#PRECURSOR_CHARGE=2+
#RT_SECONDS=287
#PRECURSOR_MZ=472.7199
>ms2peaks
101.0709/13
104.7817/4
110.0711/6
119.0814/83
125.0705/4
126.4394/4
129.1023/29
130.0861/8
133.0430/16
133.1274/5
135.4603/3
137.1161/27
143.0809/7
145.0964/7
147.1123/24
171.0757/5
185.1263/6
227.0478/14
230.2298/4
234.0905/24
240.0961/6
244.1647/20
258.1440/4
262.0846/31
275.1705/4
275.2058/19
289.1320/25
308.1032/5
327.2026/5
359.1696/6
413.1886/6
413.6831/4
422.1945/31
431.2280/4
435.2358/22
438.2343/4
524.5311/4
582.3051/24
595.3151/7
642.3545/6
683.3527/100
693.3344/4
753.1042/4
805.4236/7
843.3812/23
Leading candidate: TC[Carbamidomethyl]TFC[Carbamidomethyl]KK
Posterior probability: 0.99
Modified residues: carbamidomethylation on C2 and carbamidomethylation on C5
Chemical formula: C39H65N11O12S2
Monoisotopic mass: 943.4256 Da
Mass error: -0.3 ppm
Cleavages seen: 6 of 6
From protein: Zinc finger MYM-type protein 3 (ZMYM3, Q14202)
Location: 352-358
Taxon: Homo sapiens
Fragment annotation: [(129.10, "y1-H2O"), (130.09, "y1-NH3"), (133.04, "immonium C(cam)"), (147.11, "y1"), (234.09, "a2"), (262.08, "b2"), (275.21, "y2"), (289.13, "internal C[Carbamidomethyl]K"), (308.10, "internal FC[Carbamidomethyl]"), (413.19, "y6-H2O++"), (413.68, "y6-NH3++"), (422.19, "y6++"), (435.24, "y3"), (582.31, "y4"), (683.35, "y5"), (843.38, "y6")]

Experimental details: Source organism: Homo sapiens. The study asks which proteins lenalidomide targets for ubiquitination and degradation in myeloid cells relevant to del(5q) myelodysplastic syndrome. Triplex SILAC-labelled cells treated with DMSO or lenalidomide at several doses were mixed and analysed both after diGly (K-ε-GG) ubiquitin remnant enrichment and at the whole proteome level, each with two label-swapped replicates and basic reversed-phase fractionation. Experimental condition: extract: whole proteome; method: triplex SILAC (light/medium/heavy), basic reversed-phase fractionation, Q Exactive; silac mix: light lenalidomide 1 uM, medium lenalidomide 10 uM, heavy DMSO; fraction: 11. Digest: trypsin. Acquired with HCD fragmentation.